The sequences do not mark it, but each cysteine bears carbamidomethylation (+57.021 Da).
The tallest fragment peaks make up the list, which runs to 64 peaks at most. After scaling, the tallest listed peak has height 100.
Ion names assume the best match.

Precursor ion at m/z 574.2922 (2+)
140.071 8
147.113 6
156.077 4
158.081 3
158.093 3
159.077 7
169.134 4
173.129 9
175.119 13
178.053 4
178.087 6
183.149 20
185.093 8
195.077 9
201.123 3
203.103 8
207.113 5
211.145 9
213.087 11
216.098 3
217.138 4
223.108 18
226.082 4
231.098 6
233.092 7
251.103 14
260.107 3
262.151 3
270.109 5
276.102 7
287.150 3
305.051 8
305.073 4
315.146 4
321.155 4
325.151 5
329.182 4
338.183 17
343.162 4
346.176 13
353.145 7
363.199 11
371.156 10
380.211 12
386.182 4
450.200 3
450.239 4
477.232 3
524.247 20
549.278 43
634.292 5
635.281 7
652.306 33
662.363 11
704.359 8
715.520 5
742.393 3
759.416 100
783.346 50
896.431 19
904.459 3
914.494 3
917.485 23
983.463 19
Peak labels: y1 at 175.119, y2 at 262.151, y3 at 363.199, y4 at 549.278, y5 at 662.363, y6 at 759.416, y6 2+ at 380.211, y8 at 917.485, b2 at 231.098, y1-NH3 at 158.093, y3-NH3 at 346.176, y6-NH3 at 742.393, y8-H2O 2+ at 450.239, b2-H2O at 213.087, b3-H2O at 270.109, b4-H2O at 371.156, a2 at 203.103, internal-TG at 159.077, internal-PI-CO at 183.149, internal-PI at 211.145
Top candidate: ETGTPIWTSR (0.99)
Modified residues: none
Elemental formula: C50H78N14O17
Calculated monoisotopic mass: 1146.5669 Da
Explained intensity: 46%
Backbone bonds with an ion: 7 of 9
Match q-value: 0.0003
Protein: Seizure 6-like protein (Sez6l, Q6P1D5)
Measured neutral mass: 1146.570 Da
Order not fixed by the main ion series: E1-T2, G3-T4
Apparently also in the isolation window: YSIMQGEYR (2+, m/z 573.77): b2 at 251.103, y2 at 338.183, y4 at 524.247, y5 at 652.306, y6 at 783.346, y7 at 896.431, y8 at 983.463

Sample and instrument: The sample is from Mus musculus. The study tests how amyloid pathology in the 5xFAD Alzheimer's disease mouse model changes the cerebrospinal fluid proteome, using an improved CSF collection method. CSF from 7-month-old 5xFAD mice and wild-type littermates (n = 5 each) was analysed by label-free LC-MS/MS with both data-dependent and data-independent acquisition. Experimental condition: material: cerebrospinal fluid. Digestion protease: trypsin. The fragmentation method was HCD, and the measurements were made on Q Exactive HF.